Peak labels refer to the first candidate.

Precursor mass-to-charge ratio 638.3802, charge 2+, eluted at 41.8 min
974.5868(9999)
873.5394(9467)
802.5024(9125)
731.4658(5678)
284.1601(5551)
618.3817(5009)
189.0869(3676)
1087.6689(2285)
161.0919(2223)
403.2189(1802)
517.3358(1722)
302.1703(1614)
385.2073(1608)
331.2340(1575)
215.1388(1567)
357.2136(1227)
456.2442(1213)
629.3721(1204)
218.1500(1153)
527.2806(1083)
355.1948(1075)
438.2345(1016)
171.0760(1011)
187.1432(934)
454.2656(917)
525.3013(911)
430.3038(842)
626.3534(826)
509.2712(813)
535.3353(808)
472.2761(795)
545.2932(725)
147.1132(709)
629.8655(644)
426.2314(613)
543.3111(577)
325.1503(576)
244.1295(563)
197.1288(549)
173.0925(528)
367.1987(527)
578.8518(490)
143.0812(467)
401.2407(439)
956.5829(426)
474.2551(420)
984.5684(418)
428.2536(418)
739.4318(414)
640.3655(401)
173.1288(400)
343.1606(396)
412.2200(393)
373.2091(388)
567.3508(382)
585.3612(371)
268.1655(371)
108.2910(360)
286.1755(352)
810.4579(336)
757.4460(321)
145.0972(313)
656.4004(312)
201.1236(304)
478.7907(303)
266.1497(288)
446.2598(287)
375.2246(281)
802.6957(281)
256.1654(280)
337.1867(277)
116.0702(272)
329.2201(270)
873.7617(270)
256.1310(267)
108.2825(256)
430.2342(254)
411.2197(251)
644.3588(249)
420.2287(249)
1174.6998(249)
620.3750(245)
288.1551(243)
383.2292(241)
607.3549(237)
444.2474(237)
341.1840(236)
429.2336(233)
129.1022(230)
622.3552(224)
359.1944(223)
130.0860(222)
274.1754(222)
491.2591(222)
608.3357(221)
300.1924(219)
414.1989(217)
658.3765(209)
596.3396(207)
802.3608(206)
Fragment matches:
mz,ion
147.1132,y1 +K
218.1500,y2 +A
331.2340,y3 +L
430.3038,y4 +V
517.3358,y5 +S
618.3817,y6 +T
731.4658,y7 +I
802.5024,y8 +A
873.5394,y9 +A
974.5868,y10 +T
1087.6689,y11 +L
1174.6998,y12 +S
189.0869,b2 +TS
302.1703,b3 +L
403.2189,b4 +T
474.2551,b5 +A
545.2932,b6 +A
658.3765,b7 +I
129.1022,y1-H2O
130.0860,y1-NH3
201.1236,y2-NH3
956.5829,y10-H2O
478.7907,y10-H2O 2+
535.3353,y11-H2O 2+
578.8518,y12-H2O 2+
171.0760,b2-H2O
284.1601,b3-H2O
385.2073,b4-H2O
456.2442,b5-H2O
527.2806,b6-H2O
640.3655,b7-H2O
161.0919,a2
274.1754,a3
375.2246,a4
446.2598,a5
629.3721,prec-H2O 2+
629.8655,prec-NH3 2+
143.0812,internal AA
145.0972,internal TA-CO
173.0925,internal TA
187.1432,internal LT-CO
197.1288,internal LT-H2O
215.1388,internal LT
244.1295,internal TAA
256.1654,internal AAI
268.1655,internal LTA-H2O
286.1755,internal LTA
288.1551,internal TSV
300.1924,internal SVL
357.2136,internal LTAA
373.2091,internal SLTA
401.2407,internal ITSV
Peptide: TSLTAAITSVLAK
P(correct): 99%
Modified residues: none | Chemical formula: C56H102N14O19 | Calculated mass: 1274.7446 Da | Bond coverage: 12 of 12 | Taxon: Akkermansia muciniphila | Neutral mass: 1274.746 Da | Order not fixed by the main ion series: none

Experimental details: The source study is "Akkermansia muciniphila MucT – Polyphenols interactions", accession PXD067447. organism=Akkermansia muciniphila ATCC BAA-835. Sample details: strain: MucT (ATCC BAA-835); material: cells; medium: basal medium; treatment: vehicle control; time: 12 h. Enzymatic digestion was performed using trypsin. Mass spectrometer Orbitrap Exploris 480, fragmentation HCD.